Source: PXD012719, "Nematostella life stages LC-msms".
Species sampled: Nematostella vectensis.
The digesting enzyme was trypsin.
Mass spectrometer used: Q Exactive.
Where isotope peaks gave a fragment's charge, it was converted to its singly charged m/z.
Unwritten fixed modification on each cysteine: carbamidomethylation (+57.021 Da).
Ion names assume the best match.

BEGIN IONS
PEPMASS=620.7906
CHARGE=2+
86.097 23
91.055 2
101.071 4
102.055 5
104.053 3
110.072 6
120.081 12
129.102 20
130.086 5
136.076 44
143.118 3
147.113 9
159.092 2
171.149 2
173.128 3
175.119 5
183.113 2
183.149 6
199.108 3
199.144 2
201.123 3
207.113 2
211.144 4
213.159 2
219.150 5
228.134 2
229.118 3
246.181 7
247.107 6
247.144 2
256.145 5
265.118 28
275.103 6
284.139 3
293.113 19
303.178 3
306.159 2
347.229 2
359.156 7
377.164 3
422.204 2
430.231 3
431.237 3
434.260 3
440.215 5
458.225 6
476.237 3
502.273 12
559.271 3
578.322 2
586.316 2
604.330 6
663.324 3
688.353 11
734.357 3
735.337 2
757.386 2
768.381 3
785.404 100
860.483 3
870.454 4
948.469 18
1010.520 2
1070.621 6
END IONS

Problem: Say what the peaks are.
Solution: 175.119 is y1 +R, 303.178 is y2 +Q, 431.237 is y3 +Q, 502.273 is y4 +A, 688.353 is y5 +W, 785.404 is y6 +P, 948.469 is y7 +Y, 293.113 is b2 +EY, 768.381 is y6-NH3, 275.103 is b2-H2O, 102.055 is a1, 265.118 is a2, 256.145 is internal PW-CO, 284.139 is internal PW, 101.071 is imm(Q), 136.076 is imm(Y), 159.092 is imm(W)

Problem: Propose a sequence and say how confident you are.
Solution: EYYPWAQQR
Estimated probability: 0.99
Close rivals: none